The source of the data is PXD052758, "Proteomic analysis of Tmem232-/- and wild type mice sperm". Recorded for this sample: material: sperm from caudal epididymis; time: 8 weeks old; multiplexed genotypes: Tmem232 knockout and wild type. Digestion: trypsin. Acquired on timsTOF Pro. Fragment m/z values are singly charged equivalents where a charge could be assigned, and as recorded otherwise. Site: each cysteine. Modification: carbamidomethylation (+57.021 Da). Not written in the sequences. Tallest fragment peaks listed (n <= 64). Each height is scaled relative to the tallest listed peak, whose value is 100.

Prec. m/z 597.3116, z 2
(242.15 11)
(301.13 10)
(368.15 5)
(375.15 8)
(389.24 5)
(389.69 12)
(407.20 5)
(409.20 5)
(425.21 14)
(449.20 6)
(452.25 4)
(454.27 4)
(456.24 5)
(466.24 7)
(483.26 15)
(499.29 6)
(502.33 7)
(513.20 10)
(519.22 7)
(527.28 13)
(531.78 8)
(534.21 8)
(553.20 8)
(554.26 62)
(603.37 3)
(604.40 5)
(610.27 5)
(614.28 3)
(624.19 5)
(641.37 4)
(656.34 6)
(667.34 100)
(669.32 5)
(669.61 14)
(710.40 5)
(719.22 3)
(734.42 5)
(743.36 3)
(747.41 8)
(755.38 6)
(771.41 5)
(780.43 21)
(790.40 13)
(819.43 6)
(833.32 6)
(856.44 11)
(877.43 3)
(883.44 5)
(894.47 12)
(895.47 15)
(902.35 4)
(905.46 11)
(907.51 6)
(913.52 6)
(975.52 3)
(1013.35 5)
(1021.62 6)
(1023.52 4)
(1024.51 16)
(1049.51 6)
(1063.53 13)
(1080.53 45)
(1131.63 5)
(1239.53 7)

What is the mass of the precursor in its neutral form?
1192.609 Da [(m/z − 1.00728) × 2].

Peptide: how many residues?
Residues: 10.

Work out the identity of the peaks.
ion	m/z
y3+ +YSR	425.21
y4+ +E	554.26
y5+ +I	667.34
y6+ +I	780.43
y7+ +N	894.47
y8+ +E	1023.52
y9+ +G	1080.53
b5+	527.28
y3-H2O+	407.20
y7-NH3+	877.43
y9-NH3+	1063.53
a5+	499.29

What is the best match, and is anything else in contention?
#1 LGENIIEYSR	99%

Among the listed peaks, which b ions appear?
b5.

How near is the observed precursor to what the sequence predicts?
Since the calculated m/z is 597.3117, the error works out to -0.1 ppm.

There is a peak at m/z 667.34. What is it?
Ion y5+ is the peak at m/z 667.34: the last 5 residues (IEYSR), charge 1+.

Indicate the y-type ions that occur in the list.
y3, y4, y5, y6, y7, y8 and y9.